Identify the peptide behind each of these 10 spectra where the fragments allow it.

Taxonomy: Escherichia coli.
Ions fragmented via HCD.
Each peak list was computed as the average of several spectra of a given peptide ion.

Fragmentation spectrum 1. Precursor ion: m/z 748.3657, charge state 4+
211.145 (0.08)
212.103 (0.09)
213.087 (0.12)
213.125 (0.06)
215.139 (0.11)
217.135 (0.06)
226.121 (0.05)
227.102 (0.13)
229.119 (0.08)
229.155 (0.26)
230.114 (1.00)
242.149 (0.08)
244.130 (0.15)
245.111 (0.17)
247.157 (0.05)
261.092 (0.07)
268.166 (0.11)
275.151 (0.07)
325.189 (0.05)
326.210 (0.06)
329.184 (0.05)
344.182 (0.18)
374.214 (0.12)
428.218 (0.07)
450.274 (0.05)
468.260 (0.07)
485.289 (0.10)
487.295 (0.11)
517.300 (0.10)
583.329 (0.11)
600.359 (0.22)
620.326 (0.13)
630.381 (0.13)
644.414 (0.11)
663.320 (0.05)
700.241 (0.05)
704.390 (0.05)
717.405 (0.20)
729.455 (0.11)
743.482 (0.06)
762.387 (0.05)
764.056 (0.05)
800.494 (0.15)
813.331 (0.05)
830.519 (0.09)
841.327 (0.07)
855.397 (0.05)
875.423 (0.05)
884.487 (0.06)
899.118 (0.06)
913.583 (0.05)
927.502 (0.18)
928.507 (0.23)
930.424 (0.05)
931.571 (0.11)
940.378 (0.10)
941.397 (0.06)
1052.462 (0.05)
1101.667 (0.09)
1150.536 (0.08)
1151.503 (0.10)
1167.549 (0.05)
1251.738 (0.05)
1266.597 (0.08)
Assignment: GMNTAVGDEGGYAPN(+0.98)LGSNAEALAVIAEAVK - 0.25; GMNTAVGDEGGYAPNLGSN(+0.98)AEALAVIAEAVK - 0.25; GMN(+0.98)TAVGDEGGYAPNLGSNAEALAVIAEAVK - 0.05
Explained peaks, assuming the first: {"y_5": 517.300, "y_6": 630.381, "y_7": 729.455, "y_8": 800.494, "y_9": 913.583, "y_18++": 884.487, "y_2-NH3": 229.155}

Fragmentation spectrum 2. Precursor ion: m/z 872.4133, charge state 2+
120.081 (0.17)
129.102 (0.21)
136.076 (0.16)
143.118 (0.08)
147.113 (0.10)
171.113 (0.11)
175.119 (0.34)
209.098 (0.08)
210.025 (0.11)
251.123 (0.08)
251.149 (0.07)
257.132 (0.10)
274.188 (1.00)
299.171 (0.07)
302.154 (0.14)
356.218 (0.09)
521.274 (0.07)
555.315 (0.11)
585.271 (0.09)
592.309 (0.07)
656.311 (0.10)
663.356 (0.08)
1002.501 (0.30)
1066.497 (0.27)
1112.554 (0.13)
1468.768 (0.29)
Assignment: GLMFTQPNQAAGYM(+15.99)AK - 0.90
Modified residues: oxidation on M14
Chemical formula: C76H118N20O23S2
Cleavages seen: 6 of 15
Explained peaks: {"y_1": 147.113, "y_5": 585.271, "y_6": 656.311, "y_10": 1066.497, "b_2": 171.113, "b_3": 302.154, "y_1-H2O": 129.102, "y_5-CH4SO": 521.274, "y_6-CH4SO": 592.309, "y_7-CH4SO": 663.356, "y_10-CH4SO": 1002.501, "a_2": 143.118, "F immonium": 120.081, "Y immonium": 136.076}

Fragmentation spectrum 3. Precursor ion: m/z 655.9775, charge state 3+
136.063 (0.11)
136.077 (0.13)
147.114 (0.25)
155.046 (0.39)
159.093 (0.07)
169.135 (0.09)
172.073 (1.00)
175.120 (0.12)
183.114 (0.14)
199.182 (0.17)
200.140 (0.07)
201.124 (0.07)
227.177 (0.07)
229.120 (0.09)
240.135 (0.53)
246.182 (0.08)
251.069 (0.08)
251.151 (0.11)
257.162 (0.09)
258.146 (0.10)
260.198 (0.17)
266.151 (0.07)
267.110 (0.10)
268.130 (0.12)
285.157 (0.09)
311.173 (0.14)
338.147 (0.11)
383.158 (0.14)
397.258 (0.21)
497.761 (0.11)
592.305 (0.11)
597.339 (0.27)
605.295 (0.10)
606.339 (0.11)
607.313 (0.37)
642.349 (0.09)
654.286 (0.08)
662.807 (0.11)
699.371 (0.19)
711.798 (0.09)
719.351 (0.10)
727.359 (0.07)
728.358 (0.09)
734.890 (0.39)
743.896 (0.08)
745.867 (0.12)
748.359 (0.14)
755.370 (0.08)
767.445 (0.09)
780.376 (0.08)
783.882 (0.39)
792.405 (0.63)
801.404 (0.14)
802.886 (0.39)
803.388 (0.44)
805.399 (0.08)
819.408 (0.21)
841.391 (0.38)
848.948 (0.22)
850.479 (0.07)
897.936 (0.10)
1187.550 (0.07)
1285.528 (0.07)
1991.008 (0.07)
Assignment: GNLDANNYRT(+79.97)GIAEHIK - 0.99
Modified residues: phosphorylation on T10
Chemical formula: C80H129N26O30P
Cleavages seen: 9 of 16
Explained peaks: {"y_1": 147.114, "y_2": 260.198, "y_3": 397.258, "y_5": 597.339, "y_7": 767.445, "y_12++": 748.359, "y_13++": 783.882, "y_14++": 841.391, "y_15++": 897.936, "b_2": 172.073, "b_3": 285.157, "y_8-H3PO4": 850.479, "y_11-H3PO4++": 642.349, "y_12-H3PO4++": 699.371, "y_13-H3PO4++": 734.890, "y_14-H3PO4++": 792.405, "y_15-H3PO4++": 848.948, "b_2-NH3": 155.046, "b_3-NH3": 268.130, "b_4-NH3": 383.158, "a_3": 257.162, "internal LD-CO": 201.124, "internal LD": 229.120, "internal HI": 251.151, "internal EH": 267.110, "internal AEH": 338.147, "Y immonium": 136.077}

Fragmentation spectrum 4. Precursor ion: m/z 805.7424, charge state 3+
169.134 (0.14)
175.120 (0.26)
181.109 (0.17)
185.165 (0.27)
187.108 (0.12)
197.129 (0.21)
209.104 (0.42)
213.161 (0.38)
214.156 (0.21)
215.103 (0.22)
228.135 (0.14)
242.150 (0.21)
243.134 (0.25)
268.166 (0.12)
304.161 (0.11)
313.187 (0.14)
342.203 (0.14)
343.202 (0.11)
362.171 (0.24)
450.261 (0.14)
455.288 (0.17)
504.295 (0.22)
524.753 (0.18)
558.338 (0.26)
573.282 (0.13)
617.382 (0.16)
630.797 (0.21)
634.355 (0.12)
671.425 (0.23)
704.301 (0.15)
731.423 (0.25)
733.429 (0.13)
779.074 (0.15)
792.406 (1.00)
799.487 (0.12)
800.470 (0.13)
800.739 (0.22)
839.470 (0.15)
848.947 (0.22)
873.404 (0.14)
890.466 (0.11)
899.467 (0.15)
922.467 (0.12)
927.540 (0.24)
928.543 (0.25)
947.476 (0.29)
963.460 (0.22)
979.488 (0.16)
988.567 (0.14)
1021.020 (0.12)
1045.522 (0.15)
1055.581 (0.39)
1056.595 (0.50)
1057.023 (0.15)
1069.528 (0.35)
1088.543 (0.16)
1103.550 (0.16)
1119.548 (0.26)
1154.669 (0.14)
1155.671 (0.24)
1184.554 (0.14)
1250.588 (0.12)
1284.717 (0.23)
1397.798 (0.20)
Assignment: HAPVVLN(+0.98)VSALEDPVNWSAMHK - 0.90
Modified residues: deamidation on N7
Chemical formula: C108H167N29O32S
Cleavages seen: 7 of 21
Explained peaks: {"y_5": 573.282, "y_7": 873.404, "y_9": 1069.528, "y_10": 1184.554, "b_2": 209.104, "b_5": 504.295, "b_6": 617.382, "a_2": 181.109}

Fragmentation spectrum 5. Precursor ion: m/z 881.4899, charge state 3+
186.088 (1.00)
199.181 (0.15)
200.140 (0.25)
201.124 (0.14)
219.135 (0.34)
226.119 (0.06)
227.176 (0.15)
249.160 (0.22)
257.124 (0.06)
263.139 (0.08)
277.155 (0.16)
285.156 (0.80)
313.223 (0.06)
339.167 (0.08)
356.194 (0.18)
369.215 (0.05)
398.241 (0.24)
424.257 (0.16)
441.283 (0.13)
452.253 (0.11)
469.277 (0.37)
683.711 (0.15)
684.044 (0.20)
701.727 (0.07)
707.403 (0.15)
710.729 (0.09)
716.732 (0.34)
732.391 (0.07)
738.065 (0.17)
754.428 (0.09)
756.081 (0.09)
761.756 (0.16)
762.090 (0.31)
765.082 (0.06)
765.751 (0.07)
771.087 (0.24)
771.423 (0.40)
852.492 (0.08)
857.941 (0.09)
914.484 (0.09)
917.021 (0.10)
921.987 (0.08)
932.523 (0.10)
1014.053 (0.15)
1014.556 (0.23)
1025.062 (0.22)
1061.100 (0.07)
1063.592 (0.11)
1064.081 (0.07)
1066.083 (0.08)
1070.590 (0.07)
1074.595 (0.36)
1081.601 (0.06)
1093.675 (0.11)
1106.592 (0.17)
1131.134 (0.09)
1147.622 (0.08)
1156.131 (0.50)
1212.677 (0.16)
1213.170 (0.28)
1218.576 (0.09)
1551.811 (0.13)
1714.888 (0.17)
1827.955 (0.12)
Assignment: GQVLAKPGTIKPHTKFESEVYILS - 0.90
Modified residues: none
Chemical formula: C122H196N30O35
Cleavages seen: 11 of 23
Explained peaks: {"y_2": 219.135, "b_2": 186.088, "b_3": 285.156, "b_4": 398.241, "b_5": 469.277, "b_9": 852.492, "b_11": 1093.675, "b_17++": 917.021, "b_19++": 1025.062, "b_20++": 1074.595, "b_21++": 1156.131, "b_22++": 1212.677, "y_2-H2O": 201.124, "b_5-NH3": 452.253, "b_20-NH3++": 1066.083, "b_21-NH3++": 1147.622, "a_5": 441.283, "internal IL-CO": 199.181, "internal AK": 200.140, "internal IL": 227.176, "internal YI-CO": 249.160, "internal VY": 263.139, "internal YI": 277.155, "internal LAK": 313.223, "internal PGTI": 369.215, "b_22++ isotope": 1213.170}

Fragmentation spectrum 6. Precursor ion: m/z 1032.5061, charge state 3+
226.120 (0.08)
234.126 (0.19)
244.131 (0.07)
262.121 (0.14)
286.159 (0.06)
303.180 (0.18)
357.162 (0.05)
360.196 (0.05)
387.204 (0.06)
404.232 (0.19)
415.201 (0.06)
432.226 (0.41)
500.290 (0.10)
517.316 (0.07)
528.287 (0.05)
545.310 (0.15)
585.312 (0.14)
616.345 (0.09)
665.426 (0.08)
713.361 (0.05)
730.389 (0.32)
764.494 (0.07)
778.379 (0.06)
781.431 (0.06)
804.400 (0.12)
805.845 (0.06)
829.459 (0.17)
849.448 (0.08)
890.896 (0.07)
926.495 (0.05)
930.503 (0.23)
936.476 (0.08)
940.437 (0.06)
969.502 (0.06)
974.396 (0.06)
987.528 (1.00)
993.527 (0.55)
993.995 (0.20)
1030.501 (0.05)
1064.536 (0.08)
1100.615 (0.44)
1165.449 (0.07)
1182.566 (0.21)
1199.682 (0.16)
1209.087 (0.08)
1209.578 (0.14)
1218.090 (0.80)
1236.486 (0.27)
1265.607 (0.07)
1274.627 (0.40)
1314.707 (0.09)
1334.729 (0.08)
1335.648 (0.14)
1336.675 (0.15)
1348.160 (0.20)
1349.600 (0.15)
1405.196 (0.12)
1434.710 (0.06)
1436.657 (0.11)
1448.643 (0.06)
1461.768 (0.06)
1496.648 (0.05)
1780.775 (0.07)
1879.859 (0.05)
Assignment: GINFIAC(+57.02)PTC(+57.02)SRQEFDVIGTVNALEQR - 0.90
Modified residues: carbamidomethylation on C7 and carbamidomethylation on C10
Chemical formula: C132H211N39O43S2
Cleavages seen: 12 of 26
Explained peaks: {"y_2": 303.180, "y_6": 730.389, "y_7": 829.459, "y_8": 930.503, "y_9": 987.528, "y_10": 1100.615, "y_11": 1199.682, "y_12": 1314.707, "y_13": 1461.768, "b_4": 432.226, "b_5": 545.310, "b_6": 616.345, "y_6-NH3": 713.361, "b_4-NH3": 415.201, "b_5-NH3": 528.287, "a_4": 404.232, "a_5": 517.316}

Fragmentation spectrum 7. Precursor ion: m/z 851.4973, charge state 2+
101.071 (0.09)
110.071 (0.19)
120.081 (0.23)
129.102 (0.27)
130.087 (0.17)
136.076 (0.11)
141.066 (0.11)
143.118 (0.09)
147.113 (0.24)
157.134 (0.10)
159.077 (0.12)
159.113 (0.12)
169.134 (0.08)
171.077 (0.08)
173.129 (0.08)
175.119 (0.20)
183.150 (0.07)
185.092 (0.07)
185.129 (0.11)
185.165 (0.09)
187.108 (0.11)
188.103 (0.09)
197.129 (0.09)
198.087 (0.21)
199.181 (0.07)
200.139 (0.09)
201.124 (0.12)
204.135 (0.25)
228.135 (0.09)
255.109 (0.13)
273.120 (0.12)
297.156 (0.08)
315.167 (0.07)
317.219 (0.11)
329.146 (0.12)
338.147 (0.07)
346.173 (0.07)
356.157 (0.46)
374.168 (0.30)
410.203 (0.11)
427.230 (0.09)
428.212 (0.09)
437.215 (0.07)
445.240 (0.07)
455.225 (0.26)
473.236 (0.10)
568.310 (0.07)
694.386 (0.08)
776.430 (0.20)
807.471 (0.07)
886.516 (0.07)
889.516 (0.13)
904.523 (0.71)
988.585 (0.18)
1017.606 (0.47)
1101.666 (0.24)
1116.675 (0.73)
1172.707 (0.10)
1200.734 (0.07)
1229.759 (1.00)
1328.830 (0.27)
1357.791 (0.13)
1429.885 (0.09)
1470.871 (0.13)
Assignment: GTNTVIVLPIGIGQLGK + a sodium ion in place of a proton (+21.982 Da) (site open) - 0.99
Explained peaks: {"y_7": 694.386, "y_8": 807.471, "y_9": 904.523, "y_10": 1017.606, "y_11": 1116.675, "y_12": 1229.759, "y_13": 1328.830, "y_14": 1429.885, "b_2": 159.077, "b_3": 273.120, "b_4": 374.168, "b_5": 473.236, "b_2-H2O": 141.066, "b_3-H2O": 255.109, "b_4-H2O": 356.157, "b_5-H2O": 455.225, "b_6-H2O": 568.310, "a_4": 346.173, "a_5": 445.240, "internal TV-CO": 173.129, "internal TV": 201.124, "internal GIG": 228.135, "internal NTV-H2O": 297.156, "internal NTV": 315.167, "Q immonium": 101.071}

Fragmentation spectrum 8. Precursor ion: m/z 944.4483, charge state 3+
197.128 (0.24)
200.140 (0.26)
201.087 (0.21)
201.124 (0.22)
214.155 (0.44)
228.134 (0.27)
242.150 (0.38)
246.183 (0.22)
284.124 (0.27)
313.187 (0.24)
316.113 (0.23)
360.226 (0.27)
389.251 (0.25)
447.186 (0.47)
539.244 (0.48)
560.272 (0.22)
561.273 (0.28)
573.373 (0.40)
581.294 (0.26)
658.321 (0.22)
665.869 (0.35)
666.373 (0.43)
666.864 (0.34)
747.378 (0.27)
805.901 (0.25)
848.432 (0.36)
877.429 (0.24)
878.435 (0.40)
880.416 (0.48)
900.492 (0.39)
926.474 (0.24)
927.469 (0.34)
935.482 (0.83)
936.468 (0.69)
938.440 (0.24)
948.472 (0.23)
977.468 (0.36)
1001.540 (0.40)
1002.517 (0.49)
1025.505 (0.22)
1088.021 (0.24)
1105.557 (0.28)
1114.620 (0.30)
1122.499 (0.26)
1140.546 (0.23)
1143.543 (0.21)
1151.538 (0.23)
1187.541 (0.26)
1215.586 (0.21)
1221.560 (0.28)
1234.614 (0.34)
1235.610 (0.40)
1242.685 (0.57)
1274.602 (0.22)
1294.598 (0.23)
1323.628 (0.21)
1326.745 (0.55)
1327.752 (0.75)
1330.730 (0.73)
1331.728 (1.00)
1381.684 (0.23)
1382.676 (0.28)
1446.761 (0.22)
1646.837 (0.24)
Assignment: GQTDKQYDWVTQFEKETGC(+57.02)AVNVK - 0.99
Modified residues: carbamidomethylation on C19
Chemical formula: C123H187N33O42S
Cleavages seen: 14 of 23
Explained peaks: {"y_2": 246.183, "y_3": 360.226, "y_7": 747.378, "y_8": 848.432, "y_9": 977.468, "y_10": 1105.557, "y_11": 1234.614, "y_12": 1381.684, "y_14++": 805.901, "y_16++": 948.472, "y_20++": 1215.586, "y_22++": 1323.628, "b_6": 658.321, "b_9": 1122.499, "b_10": 1221.560, "prec-H2O+++": 938.440, "internal VNV": 313.187, "y_11 isotope": 1235.610, "y_12 isotope": 1382.676}

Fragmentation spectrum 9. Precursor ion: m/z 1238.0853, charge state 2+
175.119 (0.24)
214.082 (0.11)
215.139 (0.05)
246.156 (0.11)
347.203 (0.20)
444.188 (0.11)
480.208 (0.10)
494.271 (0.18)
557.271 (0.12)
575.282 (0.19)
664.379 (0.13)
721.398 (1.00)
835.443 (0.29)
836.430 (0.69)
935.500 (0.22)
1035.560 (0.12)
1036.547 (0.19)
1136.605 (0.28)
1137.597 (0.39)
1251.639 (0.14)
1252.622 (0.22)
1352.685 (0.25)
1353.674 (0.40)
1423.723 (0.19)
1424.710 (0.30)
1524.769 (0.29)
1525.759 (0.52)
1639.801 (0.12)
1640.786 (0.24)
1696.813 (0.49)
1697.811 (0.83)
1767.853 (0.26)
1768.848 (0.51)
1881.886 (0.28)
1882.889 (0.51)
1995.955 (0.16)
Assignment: GSSFTLNAGDTATDTTVN(+0.98)GGLFTAR - 0.99
Modified residues: deamidation on N18
Chemical formula: C104H163N29O41
Cleavages seen: 19 of 24
Explained peaks: {"y_1": 175.119, "y_2": 246.156, "y_3": 347.203, "y_4": 494.271, "y_6": 664.379, "y_7": 721.398, "y_8": 836.430, "y_9": 935.500, "y_10": 1036.547, "y_11": 1137.597, "y_12": 1252.622, "y_13": 1353.674, "y_14": 1424.710, "y_15": 1525.759, "y_16": 1640.786, "y_17": 1697.811, "y_18": 1768.848, "y_19": 1882.889, "y_20": 1995.955, "b_5": 480.208, "b_3-H2O": 214.082, "b_6-H2O": 575.282, "internal TL": 215.139}

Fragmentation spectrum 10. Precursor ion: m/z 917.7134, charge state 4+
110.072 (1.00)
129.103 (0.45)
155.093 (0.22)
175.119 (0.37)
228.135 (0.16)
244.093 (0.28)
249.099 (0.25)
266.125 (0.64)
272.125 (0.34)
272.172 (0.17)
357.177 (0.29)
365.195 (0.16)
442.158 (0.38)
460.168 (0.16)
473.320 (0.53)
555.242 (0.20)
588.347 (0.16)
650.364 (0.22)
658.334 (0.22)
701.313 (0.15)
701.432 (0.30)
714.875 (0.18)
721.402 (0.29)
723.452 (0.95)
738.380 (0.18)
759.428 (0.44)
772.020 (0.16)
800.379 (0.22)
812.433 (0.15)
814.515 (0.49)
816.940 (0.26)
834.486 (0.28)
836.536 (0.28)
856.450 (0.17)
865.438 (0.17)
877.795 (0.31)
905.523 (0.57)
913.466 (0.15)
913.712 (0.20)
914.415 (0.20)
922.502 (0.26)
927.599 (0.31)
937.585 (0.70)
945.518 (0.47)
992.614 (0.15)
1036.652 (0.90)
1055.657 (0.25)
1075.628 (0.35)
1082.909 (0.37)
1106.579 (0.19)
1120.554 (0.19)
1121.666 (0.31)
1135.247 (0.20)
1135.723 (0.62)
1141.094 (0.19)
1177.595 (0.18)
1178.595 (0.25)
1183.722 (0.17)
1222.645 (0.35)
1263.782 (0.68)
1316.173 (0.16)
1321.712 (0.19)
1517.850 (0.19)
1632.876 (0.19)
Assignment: HQVALQVAMAEHLIEC(+57.02)DDHDTAQQIIIDGLKR - 0.90
Modified residues: carbamidomethylation on C16
Chemical formula: C156H255N47O51S2
Cleavages seen: 14 of 31
Explained peaks: {"y_1": 175.119, "y_4": 473.320, "y_5": 588.347, "y_6": 701.432, "y_7": 814.515, "y_8": 927.599, "y_9": 1055.657, "y_10": 1183.722, "y_19++": 1120.554, "y_31+++": 1177.595, "b_2": 266.125, "b_3": 365.195, "b_11": 1178.595, "b_12++": 658.334, "b_13++": 714.875, "b_24+++": 914.415, "b_2-NH3": 249.099, "prec-NH3++++": 913.466, "H immonium": 110.072, "prec-NH3++++ isotope": 913.712}